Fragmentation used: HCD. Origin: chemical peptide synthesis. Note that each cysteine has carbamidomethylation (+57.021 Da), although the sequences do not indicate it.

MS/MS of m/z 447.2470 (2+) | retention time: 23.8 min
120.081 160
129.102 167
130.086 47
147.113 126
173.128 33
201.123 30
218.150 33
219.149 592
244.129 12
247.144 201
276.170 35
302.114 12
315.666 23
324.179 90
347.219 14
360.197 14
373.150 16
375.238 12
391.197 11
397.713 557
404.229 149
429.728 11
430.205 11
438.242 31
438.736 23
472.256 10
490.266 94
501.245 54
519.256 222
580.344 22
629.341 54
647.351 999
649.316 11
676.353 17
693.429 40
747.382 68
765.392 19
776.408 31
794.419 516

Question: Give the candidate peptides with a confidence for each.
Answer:
1) VFKDWAK: 99%

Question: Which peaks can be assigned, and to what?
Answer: {"120.081": "F immonium", "129.102": "y1-H2O", "130.086": "y1-NH3", "147.113": "y1", "201.123": "y2-NH3", "218.150": "y2", "219.149": "a2", "244.129": "internal-KD", "247.144": "b2", "276.170": "internal-FK", "302.114": "internal-DW", "315.666": "y5-NH3++", "324.179": "y5++", "373.150": "internal-DWA", "375.238": "b3", "391.197": "internal-FKD", "397.713": "y6++", "404.229": "y3", "438.242": "precursor-H2O++", "438.736": "precursor-NH3++", "472.256": "b4-H2O", "490.266": "b4", "501.245": "y4-H2O", "519.256": "y4", "629.341": "y5-H2O", "647.351": "y5", "747.382": "b6", "776.408": "y6-H2O", "794.419": "y6"}

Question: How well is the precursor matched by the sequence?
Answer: The error is -1.4 ppm relative to the theoretical m/z of 447.2476.

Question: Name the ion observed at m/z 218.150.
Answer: m/z 218.150: y2, the last 2 residues (AK), charge 1+.

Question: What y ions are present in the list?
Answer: y1, y2, y3, y4, y5 and y6.

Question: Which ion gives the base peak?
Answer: m/z 647.351: y5, the last 5 residues (KDWAK), charge 1+.